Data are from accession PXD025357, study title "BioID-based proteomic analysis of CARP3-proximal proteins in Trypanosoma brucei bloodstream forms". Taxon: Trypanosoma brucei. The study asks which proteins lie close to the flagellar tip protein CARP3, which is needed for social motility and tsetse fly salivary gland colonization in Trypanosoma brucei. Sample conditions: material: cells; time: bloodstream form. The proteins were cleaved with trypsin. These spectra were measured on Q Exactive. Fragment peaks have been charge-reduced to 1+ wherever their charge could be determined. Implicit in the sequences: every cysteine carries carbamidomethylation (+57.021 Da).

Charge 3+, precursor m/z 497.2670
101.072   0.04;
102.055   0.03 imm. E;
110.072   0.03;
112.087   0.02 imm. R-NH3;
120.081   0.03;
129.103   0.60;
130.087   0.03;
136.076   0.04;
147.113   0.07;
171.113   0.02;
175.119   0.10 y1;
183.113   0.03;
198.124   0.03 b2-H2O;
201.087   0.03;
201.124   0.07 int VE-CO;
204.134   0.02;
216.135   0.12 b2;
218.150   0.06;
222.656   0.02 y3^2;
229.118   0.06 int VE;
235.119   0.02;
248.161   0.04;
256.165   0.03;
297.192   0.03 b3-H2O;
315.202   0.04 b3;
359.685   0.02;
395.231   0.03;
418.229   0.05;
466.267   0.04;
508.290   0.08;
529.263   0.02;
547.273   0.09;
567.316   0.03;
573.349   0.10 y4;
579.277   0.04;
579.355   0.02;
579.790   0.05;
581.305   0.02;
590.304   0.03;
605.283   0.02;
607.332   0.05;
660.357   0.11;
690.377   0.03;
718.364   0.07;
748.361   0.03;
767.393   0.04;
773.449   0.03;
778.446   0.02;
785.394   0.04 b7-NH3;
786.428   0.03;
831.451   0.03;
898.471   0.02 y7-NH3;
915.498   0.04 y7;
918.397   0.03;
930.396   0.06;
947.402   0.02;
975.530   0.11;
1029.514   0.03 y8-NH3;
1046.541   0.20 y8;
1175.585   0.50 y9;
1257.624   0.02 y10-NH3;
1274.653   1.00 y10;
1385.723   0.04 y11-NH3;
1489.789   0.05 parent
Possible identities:
#1 SKVEMLNDELRR [0.99]
Elemental formula: C61H108N20O21S
Monoisotopic mass: 1488.7719 Da
Backbone bonds with an ion: 7 of 11
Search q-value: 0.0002
From protein: t-SNARE coiled-coil homology domain-containing protein (Tb08.29O4.570, Q57VM3)
Species: Trypanosoma brucei
Measured neutral mass: 1488.779 Da